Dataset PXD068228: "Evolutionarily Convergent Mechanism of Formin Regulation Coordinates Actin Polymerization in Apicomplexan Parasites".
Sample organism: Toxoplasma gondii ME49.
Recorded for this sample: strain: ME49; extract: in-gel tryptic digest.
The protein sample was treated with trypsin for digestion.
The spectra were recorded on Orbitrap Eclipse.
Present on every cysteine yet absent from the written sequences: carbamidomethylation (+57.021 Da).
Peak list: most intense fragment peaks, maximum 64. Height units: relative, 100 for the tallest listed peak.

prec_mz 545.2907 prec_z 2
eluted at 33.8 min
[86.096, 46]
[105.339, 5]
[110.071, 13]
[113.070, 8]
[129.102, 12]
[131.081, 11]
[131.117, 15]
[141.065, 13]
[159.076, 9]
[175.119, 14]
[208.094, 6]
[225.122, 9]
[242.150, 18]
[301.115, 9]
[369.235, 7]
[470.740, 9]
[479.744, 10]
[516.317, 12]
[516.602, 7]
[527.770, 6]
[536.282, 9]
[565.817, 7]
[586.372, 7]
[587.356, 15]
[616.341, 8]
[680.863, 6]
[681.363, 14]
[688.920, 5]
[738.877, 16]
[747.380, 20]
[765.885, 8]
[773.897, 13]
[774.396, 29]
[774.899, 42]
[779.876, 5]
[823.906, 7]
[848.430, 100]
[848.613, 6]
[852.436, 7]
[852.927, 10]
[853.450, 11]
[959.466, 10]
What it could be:
- LQTCAELVR, probability 99%
Mods: only the fixed ones | Formula: C45H80N14O15S | Theoretical neutral mass: 1088.5648 Da | Share of listed intensity explained: 44% | Protein match: Beta'-coat protein (TGME49_235020, S8GEA9) | Residues: 708-716 | Species: Toxoplasma gondii | Order not shown by the fragments: L1-Q2, E6-V8
What each peak is:
  86.096 imm. L/I
  175.119 y1+
  225.122 b2-NH3+
  242.150 b2+
  479.744 y8-H2O++
  516.317 y4+
  536.282 p-H2O++
  587.356 y5+
  747.380 y6+
  848.430 y7+
  959.466 y8-NH3+